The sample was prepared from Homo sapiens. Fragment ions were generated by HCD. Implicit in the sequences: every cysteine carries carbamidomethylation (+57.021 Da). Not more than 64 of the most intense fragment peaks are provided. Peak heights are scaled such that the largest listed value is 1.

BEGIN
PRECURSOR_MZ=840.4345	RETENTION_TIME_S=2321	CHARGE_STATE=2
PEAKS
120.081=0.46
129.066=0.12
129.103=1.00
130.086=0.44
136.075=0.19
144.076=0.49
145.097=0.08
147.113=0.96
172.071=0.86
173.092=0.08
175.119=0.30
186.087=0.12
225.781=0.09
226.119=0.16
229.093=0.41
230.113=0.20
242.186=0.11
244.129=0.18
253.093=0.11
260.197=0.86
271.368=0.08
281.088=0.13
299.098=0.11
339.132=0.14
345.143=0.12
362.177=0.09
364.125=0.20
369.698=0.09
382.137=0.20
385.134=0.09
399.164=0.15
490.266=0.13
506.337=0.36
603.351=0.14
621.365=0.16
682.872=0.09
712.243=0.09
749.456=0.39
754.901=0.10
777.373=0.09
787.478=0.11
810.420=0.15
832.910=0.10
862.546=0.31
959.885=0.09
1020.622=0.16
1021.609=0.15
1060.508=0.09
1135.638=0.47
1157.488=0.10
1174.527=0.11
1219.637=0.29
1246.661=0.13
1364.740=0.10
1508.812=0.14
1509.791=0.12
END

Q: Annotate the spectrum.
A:
- F immonium, 120.081
- y1-H2O, 129.103
- y1-NH3, 130.086
- a1, 144.076
- y1, 147.113
- b1, 172.071
- b2, 229.093
- internal-TQ, 230.113
- y2-H2O, 242.186
- internal-KD, 244.129
- y2, 260.197
- b3-NH3, 299.098
- internal-TQD, 345.143
- b4-H2O, 399.164
- internal-KDFV, 490.266
- y4, 506.337
- y5-H2O, 603.351
- y5, 621.365
- y12++, 682.872
- y6, 749.456
- y14++, 754.901
- y7, 862.546
- y9, 1020.622
- y10, 1135.638
- b11, 1174.527
- y11-NH3, 1246.661
- y12, 1364.740
- y14, 1508.812

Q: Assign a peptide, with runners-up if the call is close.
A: [+43.0058]-QGSTQDSAIKDFVLK (firm, 99%)

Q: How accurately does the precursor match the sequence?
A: The error is +1.1 ppm, given a calculated m/z of 840.4336.